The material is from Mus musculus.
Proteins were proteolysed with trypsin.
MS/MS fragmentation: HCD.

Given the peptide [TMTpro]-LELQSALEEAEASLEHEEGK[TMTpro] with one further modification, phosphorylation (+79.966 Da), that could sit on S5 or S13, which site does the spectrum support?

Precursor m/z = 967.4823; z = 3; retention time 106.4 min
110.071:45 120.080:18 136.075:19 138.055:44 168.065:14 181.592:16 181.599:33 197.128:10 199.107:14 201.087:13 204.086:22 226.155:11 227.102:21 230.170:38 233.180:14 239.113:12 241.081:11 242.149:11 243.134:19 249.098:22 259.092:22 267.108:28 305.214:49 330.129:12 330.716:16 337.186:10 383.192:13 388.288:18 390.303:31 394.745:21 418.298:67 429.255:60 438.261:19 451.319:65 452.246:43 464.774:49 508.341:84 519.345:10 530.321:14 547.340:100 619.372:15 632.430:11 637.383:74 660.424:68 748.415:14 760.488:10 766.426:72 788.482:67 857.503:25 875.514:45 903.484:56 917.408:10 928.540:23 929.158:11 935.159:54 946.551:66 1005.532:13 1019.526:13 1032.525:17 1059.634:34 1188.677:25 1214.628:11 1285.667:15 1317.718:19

b5 at 875.514, b6 at 946.551 and b7 at 1059.634 can be matched with the modification on S13, but not with it on S5. The position is S13, as in [TMTpro]-LELQSALEEAEAS[Phospho]LEHEEGK[TMTpro].

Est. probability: 99%
Fragment ions: [(110.071, "Imm-H"), (201.087, "int(EA)"), (239.113, "int(EH-CO)"), (241.081, "int(EE-H2O)"), (242.149, "int(LQ)"), (243.134, "int(EL)"), (249.098, "int(EH-H2O)"), (259.092, "int(EE)"), (267.108, "int(EH)"), (305.214, "intact tag"), (330.129, "int(EEA)"), (390.303, "a1"), (418.298, "b1"), (451.319, "y1"), (452.246, "y5²⁺"), (508.341, "y2"), (519.345, "a2"), (547.340, "b2"), (619.372, "y3-H2O"), (632.430, "a3"), (637.383, "y3"), (660.424, "b3"), (748.415, "y4-H2O"), (760.488, "a4"), (766.426, "y4"), (788.482, "b4"), (857.503, "b5-H2O"), (875.514, "b5"), (903.484, "y5"), (928.540, "b6-H2O"), (946.551, "b6"), (1032.525, "y6"), (1059.634, "b7"), (1188.677, "b8"), (1214.628, "y8-H3PO4"), (1285.667, "y9-H3PO4"), (1317.718, "b9")]